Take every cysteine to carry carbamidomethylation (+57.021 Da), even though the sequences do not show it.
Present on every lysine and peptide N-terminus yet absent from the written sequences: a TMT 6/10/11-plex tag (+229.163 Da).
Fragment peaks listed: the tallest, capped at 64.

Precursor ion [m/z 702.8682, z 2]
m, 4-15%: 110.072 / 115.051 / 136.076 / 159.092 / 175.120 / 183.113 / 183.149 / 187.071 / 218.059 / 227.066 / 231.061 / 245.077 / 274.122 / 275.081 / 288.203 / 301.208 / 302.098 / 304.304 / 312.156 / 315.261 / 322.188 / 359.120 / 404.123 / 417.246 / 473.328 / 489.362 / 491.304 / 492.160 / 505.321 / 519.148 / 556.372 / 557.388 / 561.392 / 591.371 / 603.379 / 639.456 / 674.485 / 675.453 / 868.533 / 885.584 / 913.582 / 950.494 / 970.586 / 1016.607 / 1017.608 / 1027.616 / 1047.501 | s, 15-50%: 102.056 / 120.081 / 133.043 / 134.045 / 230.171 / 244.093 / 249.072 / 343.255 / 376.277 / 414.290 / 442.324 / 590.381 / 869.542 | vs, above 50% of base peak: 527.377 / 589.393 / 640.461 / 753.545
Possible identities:
* ALLLLCGGEDD (99%)
Calculated mass: 1403.7169 Da; Precursor mass error: +3.5 ppm; Matched intensity: 48%; Source protein: Annexin A5 (Anxa5, P14668); Residues: 309-319; Organism: Rattus norvegicus; Precursor neutral mass: 1403.722 Da; Residues whose order the peaks leave open: none
Identified fragments: b(4) 640.461, b(3) 527.377, b(5) 753.545, whole tag 230.171, y(2) 249.072, Imm-C(cam) 133.043, b(2) 414.290, Imm-E 102.056, int GGE 244.093, y(1) 134.045, int CGG 275.081, int GGED 359.120, b(1) 301.208, int CGGE 404.123, b(6) 913.582, a(6) 885.584, b(8) 1027.616, int GED 302.098, y(2)-H2O 231.061, y(5) 492.160

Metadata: Source species: Rattus norvegicus. The sample: material: adenohypophysis; multiplexed conditions: negative control and GnRH (gonadorelin) treated. The enzyme used for digestion was trypsin. Mass spectrometer: Q Exactive HF. Fragmentation method: HCD.